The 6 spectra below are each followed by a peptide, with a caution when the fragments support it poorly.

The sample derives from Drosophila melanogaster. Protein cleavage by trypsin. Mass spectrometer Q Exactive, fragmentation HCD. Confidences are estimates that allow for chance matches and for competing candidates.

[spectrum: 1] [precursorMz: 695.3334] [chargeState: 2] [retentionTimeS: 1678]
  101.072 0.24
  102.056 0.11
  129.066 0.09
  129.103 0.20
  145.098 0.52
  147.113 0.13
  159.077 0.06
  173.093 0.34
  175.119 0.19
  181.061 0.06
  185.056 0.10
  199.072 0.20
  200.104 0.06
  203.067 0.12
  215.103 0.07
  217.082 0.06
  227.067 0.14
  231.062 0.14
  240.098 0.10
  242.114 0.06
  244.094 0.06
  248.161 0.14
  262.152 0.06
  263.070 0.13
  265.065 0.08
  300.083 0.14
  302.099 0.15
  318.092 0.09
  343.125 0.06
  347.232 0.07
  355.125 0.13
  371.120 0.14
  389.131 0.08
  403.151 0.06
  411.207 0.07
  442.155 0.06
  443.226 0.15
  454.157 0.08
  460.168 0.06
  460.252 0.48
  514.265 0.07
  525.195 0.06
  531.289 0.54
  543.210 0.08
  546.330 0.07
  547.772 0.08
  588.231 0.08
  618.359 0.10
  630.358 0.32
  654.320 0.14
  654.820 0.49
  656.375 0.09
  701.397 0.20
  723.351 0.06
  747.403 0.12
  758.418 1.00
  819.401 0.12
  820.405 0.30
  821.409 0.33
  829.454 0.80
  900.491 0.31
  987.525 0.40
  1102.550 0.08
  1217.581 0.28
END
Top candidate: TAN(+0.98)DSAAGAVAPTSR (0.99)
Elemental formula: C55H92N18O24; Share of listed intensity explained: 63%; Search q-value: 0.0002
Ion assignments: y(8) = 758.418, y(9) = 829.454, y(5) = 531.289, a(2) = 145.098, y(4) = 460.252, y(11) = 987.525, b(2) = 173.093, y(6) = 630.358, y(10) = 900.491, y(13) = 1217.581, int. AG-CO = 101.072, y(7) = 701.397, y(1) = 175.119, y(4)-NH3 = 443.226, int. AN(+0.98)D = 302.099, int. N(+0.98)DS-H2O = 300.083, int. N(+0.98)D = 231.062, int. DS = 203.067, int. DS-H2O = 185.056, int. AG = 129.066, int. N(+0.98)DS = 318.092, b(6)-H2O = 543.210, int. AN(+0.98)DS = 389.131, y(12) = 1102.550, y(5)-NH3 = 514.265, y(2) = 262.152, b(4) = 403.151, int. AAG = 200.104, int. SA = 159.077

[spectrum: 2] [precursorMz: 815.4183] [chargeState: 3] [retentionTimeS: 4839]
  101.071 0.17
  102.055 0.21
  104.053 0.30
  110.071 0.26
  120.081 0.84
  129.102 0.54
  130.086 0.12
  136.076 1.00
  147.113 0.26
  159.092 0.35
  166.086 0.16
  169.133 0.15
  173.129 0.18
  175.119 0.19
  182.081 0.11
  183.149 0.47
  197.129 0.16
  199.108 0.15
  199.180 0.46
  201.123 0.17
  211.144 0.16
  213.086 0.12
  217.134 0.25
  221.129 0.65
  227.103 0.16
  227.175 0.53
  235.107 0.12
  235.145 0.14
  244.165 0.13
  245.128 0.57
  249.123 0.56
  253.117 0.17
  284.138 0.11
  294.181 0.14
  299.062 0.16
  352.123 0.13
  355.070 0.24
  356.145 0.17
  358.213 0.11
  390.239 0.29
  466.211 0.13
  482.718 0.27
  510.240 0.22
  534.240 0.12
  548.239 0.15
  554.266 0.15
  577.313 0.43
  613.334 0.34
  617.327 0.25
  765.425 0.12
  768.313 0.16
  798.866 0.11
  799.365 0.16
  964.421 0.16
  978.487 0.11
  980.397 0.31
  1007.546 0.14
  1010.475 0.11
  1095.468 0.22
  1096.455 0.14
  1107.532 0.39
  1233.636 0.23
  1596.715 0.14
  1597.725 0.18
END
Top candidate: LIYVPFIPDYKLPDGEEYDR isolated at M+2 (0.75) / anything else (0.25)
Ion assignments: immonium Y = 136.076, immonium F = 120.081, b(2) = 227.175, a(2) = 199.180, y(8) = 980.397, b(3) = 390.239, int. PDYKL = 617.327, immonium E = 102.055, y(1) = 175.119, y(13) isotope = 1597.725, y(13)²⁺ isotope = 799.365, y(6) = 768.313, y(13) = 1596.715, y(13)²⁺ = 798.866, int. PFI = 358.213

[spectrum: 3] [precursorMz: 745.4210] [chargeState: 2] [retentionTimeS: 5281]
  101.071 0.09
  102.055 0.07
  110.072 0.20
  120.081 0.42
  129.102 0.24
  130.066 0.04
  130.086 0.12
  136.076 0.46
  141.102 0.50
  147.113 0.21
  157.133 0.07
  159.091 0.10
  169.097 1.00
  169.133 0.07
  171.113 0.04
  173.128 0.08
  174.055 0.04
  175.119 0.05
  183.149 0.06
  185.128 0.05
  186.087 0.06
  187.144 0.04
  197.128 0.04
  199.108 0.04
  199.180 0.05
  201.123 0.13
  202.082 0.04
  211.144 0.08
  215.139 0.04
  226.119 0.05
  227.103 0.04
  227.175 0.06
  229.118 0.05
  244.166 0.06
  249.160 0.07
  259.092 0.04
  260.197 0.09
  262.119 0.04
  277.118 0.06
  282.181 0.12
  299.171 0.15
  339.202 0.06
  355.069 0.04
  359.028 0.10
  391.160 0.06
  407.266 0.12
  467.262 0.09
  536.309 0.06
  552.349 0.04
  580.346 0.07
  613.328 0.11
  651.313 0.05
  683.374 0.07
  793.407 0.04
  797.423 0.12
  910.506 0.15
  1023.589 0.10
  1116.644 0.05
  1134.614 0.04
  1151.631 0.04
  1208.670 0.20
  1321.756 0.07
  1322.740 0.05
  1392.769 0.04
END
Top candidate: PAIGQLLNFEFLK (0.99)
Elemental formula: C72H112N16O18; Share of listed intensity explained: 67%; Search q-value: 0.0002
Ion assignments: b(2) = 169.097, a(2) = 141.102, immonium F = 120.081, y(1)-H2O = 129.102, y(1) = 147.113, y(10) = 1208.670, y(7) = 910.506, int. IGQ = 299.171, y(1)-NH3 = 130.086, y(6) = 797.423, b(3) = 282.181, y(3) = 407.266, y(8) = 1023.589, y(2) = 260.197, b(5) = 467.262, immonium Q = 101.071, y(11) = 1321.756, immonium E = 102.055, y(5) = 683.374, b(6) = 580.346, int. AI-CO = 157.133, b(4) = 339.202, int. GQ = 186.087, y(4) = 536.309, int. NFE = 391.160, int. LL = 227.175, int. FE = 277.118, int. LL-CO = 199.180, int. AI = 185.128, y(9)-NH3 = 1134.614, int. IG = 171.113, int. NF = 262.119, a(6) = 552.349

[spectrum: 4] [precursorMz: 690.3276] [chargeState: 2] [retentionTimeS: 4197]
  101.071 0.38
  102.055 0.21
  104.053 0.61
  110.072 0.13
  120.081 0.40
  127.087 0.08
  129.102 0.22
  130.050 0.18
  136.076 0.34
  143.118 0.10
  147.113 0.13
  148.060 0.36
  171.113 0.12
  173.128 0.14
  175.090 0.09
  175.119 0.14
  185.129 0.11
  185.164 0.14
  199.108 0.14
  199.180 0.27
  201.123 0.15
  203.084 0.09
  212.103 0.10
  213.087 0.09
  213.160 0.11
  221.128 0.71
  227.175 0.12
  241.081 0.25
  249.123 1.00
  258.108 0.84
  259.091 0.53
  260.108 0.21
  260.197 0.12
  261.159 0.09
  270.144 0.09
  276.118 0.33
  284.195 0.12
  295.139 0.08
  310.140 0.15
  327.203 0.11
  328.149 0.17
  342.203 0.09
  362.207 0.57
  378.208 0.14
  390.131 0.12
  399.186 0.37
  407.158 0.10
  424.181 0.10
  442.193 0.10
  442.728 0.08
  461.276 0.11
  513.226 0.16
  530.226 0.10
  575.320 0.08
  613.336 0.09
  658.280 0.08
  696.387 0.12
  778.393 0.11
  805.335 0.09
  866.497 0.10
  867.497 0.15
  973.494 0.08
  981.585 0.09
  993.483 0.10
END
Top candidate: TFLVNPTEAMQE (0.99)
Elemental formula: C60H94N14O21S; Share of listed intensity explained: 68%; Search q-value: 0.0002; Peptide ends: one end was not made by the enzyme
Ion assignments: b(2) = 249.123, y(2)-H2O = 258.108, a(2) = 221.128, immonium M = 104.053, b(3) = 362.207, y(2)-NH3 = 259.091, immonium F = 120.081, immonium Q = 101.071, int. PTEA = 399.186, y(1) = 148.060, y(2) = 276.118, immonium E = 102.055, int. MQ = 260.108, y(1)-H2O = 130.050, int. PTE = 328.149, int. PTE-H2O = 310.140, int. LV-CO = 185.164, int. PT = 199.108, int. PT-CO = 171.113, y(3)-NH3 = 390.131, b(4) = 461.276, int. LVN = 327.203, int. LV = 213.160, y(3) = 407.158, int. NPTE = 442.193, int. NP = 212.103, int. PTEAM = 530.226, int. AM = 203.084, y(7) = 805.335, int. AM-CO = 175.090, int. FL = 261.159, b(9) = 973.494, b(5) = 575.320

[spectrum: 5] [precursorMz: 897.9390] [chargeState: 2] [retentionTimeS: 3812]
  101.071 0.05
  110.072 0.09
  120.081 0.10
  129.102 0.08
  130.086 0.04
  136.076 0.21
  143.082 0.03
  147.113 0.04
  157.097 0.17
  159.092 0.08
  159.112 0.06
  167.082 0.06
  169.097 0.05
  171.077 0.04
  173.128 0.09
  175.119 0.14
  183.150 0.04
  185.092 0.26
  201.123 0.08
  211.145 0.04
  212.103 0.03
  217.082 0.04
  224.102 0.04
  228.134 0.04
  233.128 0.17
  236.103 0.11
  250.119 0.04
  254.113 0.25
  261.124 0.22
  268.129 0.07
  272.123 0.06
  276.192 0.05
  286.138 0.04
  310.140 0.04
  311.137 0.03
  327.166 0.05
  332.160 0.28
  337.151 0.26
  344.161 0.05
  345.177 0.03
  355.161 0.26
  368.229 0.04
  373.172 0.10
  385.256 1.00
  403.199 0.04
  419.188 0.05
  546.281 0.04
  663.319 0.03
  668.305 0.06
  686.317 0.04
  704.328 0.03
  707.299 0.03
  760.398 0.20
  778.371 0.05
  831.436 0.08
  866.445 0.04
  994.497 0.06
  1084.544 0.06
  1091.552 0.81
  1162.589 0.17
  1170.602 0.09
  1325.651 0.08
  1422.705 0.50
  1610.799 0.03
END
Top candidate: SPSTPYAPYAPYDPLR (0.99)
Elemental formula: C84H119N19O25; Share of listed intensity explained: 74%; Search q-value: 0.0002; Peptide ends: one end was not made by the enzyme
Ion assignments: y(3) = 385.256, y(9) = 1091.552, y(12) = 1422.705, int. PYA = 332.160, b(2) = 185.092, b(4)-H2O = 355.161, b(3)-H2O = 254.113, int. PY = 261.124, immonium Y = 136.076, y(6) = 760.398, a(2) = 157.097, y(10) = 1162.589, int. PY-CO = 233.128, y(1) = 175.119, b(4) = 373.172, y(11) = 1325.651, y(7) = 831.436, int. PST-H2O = 268.129, b(3) = 272.123, y(8) = 994.497, b(2)-H2O = 167.082, int. AP = 169.097, y(9)²⁺ = 546.281, y(3)-NH3 = 368.229, b(7)-H2O = 686.317, int. PL = 211.145, int. PL-CO = 183.150, int. PST = 286.138, int. APYA = 403.199, int. PYAPYD = 707.299, a(4) = 345.177, b(7) = 704.328

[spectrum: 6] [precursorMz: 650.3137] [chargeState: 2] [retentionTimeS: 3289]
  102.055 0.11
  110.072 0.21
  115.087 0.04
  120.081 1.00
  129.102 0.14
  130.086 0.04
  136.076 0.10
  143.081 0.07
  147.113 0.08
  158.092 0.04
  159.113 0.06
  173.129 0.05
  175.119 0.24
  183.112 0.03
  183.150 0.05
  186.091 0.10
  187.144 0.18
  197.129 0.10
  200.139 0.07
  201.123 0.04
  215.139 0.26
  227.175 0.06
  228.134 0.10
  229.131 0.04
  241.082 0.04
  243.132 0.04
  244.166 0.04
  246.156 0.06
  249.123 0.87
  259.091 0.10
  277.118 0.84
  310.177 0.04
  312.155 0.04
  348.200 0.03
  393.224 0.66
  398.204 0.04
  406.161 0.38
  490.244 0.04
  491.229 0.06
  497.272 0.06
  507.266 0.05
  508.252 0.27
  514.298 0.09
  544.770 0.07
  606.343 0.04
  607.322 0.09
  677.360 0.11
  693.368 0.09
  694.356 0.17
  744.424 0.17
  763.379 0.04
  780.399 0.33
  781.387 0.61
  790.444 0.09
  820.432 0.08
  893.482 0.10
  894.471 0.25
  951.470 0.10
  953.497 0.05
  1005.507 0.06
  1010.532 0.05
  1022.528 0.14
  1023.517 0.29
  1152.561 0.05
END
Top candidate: FEEISSVN(+0.98)FAR (0.99)
Elemental formula: C58H86N14O20; Share of listed intensity explained: 68%; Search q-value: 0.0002
Ion assignments: immonium F = 120.081, a(2) = 249.123, b(2) = 277.118, y(3) = 393.224, y(7) = 781.387, b(3) = 406.161, y(9) = 1023.517, y(4) = 508.252, int. EI-CO = 215.139, y(8) = 894.471, y(1) = 175.119, y(6) = 694.356, immonium E = 102.055, int. EE = 259.091, y(5) = 607.322, y(9)-H2O = 1005.507, y(2) = 246.156, y(4)-NH3 = 491.229, int. IS-CO = 173.129, y(10) = 1152.561, y(2)-NH3 = 229.131, int. IS = 201.123, int. EI = 243.132, y(1)-NH3 = 158.092, y(7)-H2O = 763.379, int. EE-H2O = 241.082, y(4)-H2O = 490.244, int. IS-H2O = 183.112